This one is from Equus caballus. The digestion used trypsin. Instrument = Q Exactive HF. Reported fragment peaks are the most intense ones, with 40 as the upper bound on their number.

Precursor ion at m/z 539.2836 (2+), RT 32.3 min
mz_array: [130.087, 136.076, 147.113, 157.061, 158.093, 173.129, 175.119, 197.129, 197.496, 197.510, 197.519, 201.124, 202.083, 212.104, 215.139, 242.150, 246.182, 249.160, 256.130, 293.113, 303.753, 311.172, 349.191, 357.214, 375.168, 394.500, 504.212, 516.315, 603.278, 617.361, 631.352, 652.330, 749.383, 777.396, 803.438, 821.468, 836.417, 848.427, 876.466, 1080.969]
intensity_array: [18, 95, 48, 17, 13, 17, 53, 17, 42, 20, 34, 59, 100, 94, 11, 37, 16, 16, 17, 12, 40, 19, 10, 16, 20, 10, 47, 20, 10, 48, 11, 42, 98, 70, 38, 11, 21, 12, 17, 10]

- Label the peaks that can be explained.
  147.11 y1 | 246.18 y2 | 652.33 y5 | 749.38 y6 | 836.42 y7 | 242.15 b3 | 130.09 y1-NH3 | 357.21 y3-H2O | 311.17 b4-H2O | 375.17 int(PNY) | 504.21 int(PNYE) | 603.28 int(PNYEV) | 136.08 imm(Y)

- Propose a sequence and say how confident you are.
  GALSPNYEVK (99%)

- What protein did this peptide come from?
  Peptidoglycan recognition protein 1 (LOC100071039, A0A5F5Q2T7), residues 157 to 166.

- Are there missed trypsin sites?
  Zero missed sites.

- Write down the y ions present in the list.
  y1, y2, y5, y6 and y7.